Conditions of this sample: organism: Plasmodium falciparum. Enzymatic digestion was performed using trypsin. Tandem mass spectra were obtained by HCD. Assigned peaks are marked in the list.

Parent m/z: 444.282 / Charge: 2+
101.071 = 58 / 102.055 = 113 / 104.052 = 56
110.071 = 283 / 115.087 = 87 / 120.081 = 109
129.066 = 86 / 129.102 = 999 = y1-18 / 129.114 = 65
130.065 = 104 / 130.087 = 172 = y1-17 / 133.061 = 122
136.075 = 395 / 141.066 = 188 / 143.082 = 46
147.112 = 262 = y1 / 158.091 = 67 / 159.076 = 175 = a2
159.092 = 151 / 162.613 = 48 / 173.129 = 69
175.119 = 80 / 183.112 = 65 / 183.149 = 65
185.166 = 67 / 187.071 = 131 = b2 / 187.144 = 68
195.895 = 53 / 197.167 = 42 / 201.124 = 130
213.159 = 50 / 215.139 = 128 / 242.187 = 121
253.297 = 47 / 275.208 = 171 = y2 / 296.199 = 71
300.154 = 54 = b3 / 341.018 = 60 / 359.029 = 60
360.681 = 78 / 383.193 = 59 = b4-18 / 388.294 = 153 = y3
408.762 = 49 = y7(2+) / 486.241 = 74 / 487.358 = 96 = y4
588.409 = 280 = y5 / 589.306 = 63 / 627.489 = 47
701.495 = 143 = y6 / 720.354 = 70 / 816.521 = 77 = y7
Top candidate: ADLTVIKK, very strong, 99%
Calculated mass: 886.5488 Da | Matched intensity: 45% | Bond coverage: 7 of 7 | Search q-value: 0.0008 | Neutral mass: 886.549 Da | Order not shown by the fragments: none